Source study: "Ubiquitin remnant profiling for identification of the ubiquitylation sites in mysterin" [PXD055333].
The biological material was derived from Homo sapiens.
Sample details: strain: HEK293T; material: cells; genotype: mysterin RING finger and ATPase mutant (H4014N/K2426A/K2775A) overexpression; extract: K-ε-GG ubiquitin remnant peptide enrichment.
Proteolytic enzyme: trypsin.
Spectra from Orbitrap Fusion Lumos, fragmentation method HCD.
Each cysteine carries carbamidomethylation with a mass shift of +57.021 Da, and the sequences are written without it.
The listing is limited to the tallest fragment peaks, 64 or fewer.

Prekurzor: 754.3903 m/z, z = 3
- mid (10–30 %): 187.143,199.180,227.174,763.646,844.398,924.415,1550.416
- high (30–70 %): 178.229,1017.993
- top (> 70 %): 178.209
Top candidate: ILSFIQDQEEDYLK(gg)LHR (tentative, 60%)
Precursor neutral mass: 2260.149 Da
Interpreted peaks: 1017.993 y15++, 199.180 a2, 844.398 y12++, 227.174 b2